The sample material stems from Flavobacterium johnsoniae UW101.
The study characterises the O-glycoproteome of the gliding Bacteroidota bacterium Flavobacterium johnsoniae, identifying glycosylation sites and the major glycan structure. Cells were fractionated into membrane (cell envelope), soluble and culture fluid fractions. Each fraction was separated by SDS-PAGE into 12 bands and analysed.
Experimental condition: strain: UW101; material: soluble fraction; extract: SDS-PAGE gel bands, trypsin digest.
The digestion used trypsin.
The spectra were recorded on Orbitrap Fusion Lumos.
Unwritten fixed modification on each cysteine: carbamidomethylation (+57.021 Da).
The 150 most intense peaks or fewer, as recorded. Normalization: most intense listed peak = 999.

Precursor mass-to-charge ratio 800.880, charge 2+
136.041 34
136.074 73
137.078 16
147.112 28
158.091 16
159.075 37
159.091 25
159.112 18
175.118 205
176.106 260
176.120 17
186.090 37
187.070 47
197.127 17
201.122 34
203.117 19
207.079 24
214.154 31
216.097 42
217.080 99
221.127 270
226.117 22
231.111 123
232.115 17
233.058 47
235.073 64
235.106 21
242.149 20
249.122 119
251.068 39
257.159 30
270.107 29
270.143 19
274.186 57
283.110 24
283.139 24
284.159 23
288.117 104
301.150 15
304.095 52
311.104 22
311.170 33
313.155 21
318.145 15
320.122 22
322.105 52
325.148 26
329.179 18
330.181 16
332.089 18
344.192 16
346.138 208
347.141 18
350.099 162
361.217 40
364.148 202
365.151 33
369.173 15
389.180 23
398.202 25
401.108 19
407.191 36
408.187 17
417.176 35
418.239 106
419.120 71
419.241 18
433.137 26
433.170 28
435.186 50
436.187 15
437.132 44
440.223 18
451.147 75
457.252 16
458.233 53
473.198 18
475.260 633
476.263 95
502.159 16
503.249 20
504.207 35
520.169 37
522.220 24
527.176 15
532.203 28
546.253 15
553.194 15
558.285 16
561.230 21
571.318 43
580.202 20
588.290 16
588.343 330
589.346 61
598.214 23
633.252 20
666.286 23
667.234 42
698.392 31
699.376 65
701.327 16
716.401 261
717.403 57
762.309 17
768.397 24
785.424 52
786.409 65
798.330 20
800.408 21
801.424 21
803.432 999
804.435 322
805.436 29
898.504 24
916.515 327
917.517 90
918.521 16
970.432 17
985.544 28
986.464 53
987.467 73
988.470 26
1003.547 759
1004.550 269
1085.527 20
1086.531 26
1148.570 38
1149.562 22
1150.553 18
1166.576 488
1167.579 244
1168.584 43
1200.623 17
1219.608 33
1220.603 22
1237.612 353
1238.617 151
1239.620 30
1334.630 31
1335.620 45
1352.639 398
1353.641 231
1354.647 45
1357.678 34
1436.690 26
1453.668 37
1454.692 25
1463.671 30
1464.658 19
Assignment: FTDAM(diox)SLSQIGGSVR
Conf.: 0.90
Could also be: none found
From protein: Dihydrolipoamide acetyltransferase component of pyruvate dehydrogenase complex (Fjoh_1552, A5FJN7)
Position in protein: 428-442
Annotated peaks: 803.432 is y8; 1003.547 is y10; 475.260 is y5; 1166.576 is y11; 1352.639 is y13; 1237.612 is y12; 588.343 is y6; 916.515 is y9; 804.435 is y8 iso1; 221.127 is a2; 1004.550 is y10 iso1; 716.401 is y7; 1167.579 is y11 iso1; 1353.641 is y13 iso1; 346.138 is b3-H2O; 175.118 is y1; 364.148 is b3; 350.099 is int(DAM(diox)); 1238.617 is y12 iso1; 231.111 is b2-H2O; 249.122 is b2; 418.239 is y4; 288.117 is int(TDA); 217.080 is int(TD); 476.263 is y5 iso1; 917.517 is y9 iso1; 451.147 is int(TDAM(diox)); 699.376 is y7-NH3; 786.409 is y8-NH3; 235.073 is int(AM(diox)); 589.346 is y6 iso1; 274.186 is y2; 717.403 is y7 iso1; 458.233 is y5-NH3; 785.424 is y8-H2O; 304.095 is int(AM(diox)S-H2O); 322.105 is int(AM(diox)S); 435.186 is b4; 187.070 is int(DA); 233.058 is int(M(diox)S-H2O); 1335.620 is y13-NH3; 1354.647 is y13 iso2; 437.132 is int(DAM(diox)S); 571.318 is y6-NH3; 1168.584 is y11 iso2; 667.234 is b6-H2O; 216.097 is int(SQ); 361.217 is y3; 251.068 is int(M(diox)S); 1148.570 is y11-H2O; 159.075 is int(DA-CO); 407.191 is a4; 417.176 is b4-H2O; 201.122 is int(SL); 311.170 is int(LSQ-H2O); 1219.608 is y12-H2O; 365.151 is b3 iso1; 698.392 is y7-H2O; 1334.630 is y13-H2O; 214.154 is int(QI-CO); 257.159 is y2-NH3; 1239.620 is y12 iso2; 270.107 is int(TDA-H2O); 805.436 is y8 iso2; 985.544 is y10-H2O; 207.079 is int(AM(diox)-CO); 898.504 is y9-H2O; 598.214 is b5; 1220.603 is y12-H2O iso1; 798.330 is b7; 580.202 is b5-H2O; 242.149 is int(QI); 347.141 is b3-H2O iso1; 419.241 is y4 iso1; 329.179 is int(LSQ); 232.115 is b2-H2O iso1; 176.120 is y1 iso1; 918.521 is y9 iso2; 344.192 is y3-NH3; 158.091 is y1-NH3; 457.252 is y5-H2O; 436.187 is b4 iso1; 301.150 is int(GGSV)